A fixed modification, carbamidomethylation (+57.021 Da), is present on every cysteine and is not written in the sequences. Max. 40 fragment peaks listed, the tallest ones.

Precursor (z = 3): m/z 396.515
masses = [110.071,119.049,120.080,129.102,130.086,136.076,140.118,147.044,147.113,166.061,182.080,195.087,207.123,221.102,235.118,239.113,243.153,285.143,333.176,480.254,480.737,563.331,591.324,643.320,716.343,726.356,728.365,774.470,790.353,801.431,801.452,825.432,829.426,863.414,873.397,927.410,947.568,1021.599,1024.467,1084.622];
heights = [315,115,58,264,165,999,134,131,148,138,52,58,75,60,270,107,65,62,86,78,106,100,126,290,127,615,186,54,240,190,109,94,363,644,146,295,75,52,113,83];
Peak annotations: 182.080 [y1 +Y] | 480.254 [y4 +ARA] | 643.320 [y5 +Y] | 790.353 [y6 +M(ox)] | 927.410 [y7 +H] | 1024.467 [y8 +P] | 726.356 [y6-CH4SO] | 863.414 [y7-CH4SO] | 110.071 [imm(H)] | 136.076 [imm(Y)]
Likeliest peptide: YPHM(ox)YARAY
ID confidence: confident, 99%
Modifications: oxidation on M4; Share of listed intensity explained: 49%; Backbone bonds with an ion: 6 of 8; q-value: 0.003; From protein: Regulator of nonsense transcripts 3B (UPF3B, Q9BZI7); Precursor neutral mass: 1186.523 Da; Stretches of unproven order: A6-A8

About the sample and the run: Recorded for this sample: organism: Homo sapiens infected with Mycobacterium bovis BCG; strain: THP-1; material: macrophage-like cells (PMA-differentiated); treatment: infection with BCG-GFP; extract: HLA class I-bound peptides (W6/32 immunoprecipitation); fraction: pooled odd HPLC fractions. Enzyme: none (no digestion step). MS instrument: Orbitrap Fusion Lumos.